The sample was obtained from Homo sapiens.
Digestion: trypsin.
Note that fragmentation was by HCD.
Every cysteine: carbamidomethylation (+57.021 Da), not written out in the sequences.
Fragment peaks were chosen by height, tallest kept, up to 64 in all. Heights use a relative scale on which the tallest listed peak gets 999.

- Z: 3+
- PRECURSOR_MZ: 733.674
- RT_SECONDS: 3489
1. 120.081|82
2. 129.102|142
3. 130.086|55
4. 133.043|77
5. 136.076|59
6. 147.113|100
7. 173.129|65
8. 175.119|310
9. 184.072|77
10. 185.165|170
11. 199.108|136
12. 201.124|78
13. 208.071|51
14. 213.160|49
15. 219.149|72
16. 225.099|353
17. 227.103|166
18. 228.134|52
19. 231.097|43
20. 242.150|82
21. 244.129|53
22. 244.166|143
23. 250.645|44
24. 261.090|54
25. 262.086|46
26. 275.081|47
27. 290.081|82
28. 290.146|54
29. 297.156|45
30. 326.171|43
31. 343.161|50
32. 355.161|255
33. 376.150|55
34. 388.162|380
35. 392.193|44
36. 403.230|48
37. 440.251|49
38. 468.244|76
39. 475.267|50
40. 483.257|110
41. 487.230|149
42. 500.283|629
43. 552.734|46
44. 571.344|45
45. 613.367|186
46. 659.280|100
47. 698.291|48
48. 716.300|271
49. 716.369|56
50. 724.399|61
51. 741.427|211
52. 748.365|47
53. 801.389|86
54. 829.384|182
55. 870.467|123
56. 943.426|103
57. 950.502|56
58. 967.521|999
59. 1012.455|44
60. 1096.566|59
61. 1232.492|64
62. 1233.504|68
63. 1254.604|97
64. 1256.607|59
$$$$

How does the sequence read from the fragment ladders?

With a charge of 3+, the precursor at m/z 733.674 amounts to 2198.000 Da as a neutral molecule.

y ions: C-terminus first, starting mass water plus a proton (19.018):
y1 175.119: +156.101 = R
y2 290.146: +115.027 = D
y3 403.230: +113.084 = L/I
y4 500.283: +97.053 = P
y5 613.367: +113.084 = L/I
y6 741.427: +128.060 = Q
y7 870.467: +129.040 = E
y8 967.521: +97.054 = P
y9 1096.566: +129.045 = E
Difference between MH+ and the last y ion: 1102.44 = an unresolved gap

b series | from N-terminus | start H+ (1.007):
b2 225.099: +224.092 = a gap consistent with H + S
b3 388.162: +163.063 = Y
b4 487.230: +99.068 = V
b6 659.280: +172.050 = a gap consistent with D + G
b7 716.300: +57.020 = G
b8 829.384: +113.084 = L/I
b9 943.426: +114.042 = N
b11 1232.492: +289.066 = a gap consistent with C(+57.02) + E

The complement of y 1096.566 lies 160.02 from b 943.426: C(+57.02)

Partial sequence: [224.092 Da]YV[172.050 Da]GLNCEPEQLPLDR. L = Leu or Ile.

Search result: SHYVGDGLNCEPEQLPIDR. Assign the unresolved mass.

The gap of 224.092 is SH, calculated 224.091.
The gap of 172.050 is GD, calculated 172.048.
The peptide's calculated mass is 2198.006 Da.

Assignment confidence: firm
Labelled peaks:
175.119: y1
290.146: y2
403.230: y3
500.283: y4
250.645: y4++
613.367: y5
741.427: y6
870.467: y7
967.521: y8
1096.566: y9
225.099: b2
388.162: b3
487.230: b4
659.280: b6
716.300: b7
829.384: b8
943.426: b9
1232.492: b11
483.257: y4-NH3
724.399: y6-NH3
950.502: y8-NH3
698.291: b7-H2O
801.389: a8
199.108: int EP-CO
227.103: int EP
228.134: int LN
242.150: int QL
262.086: int CE-CO
275.081: int NC
290.081: int CE
326.171: int PID
343.161: int GDGL
355.161: int PEQ
468.244: int PEQL
133.043: imm C(cam)
136.076: imm Y
1233.504: b11 iso1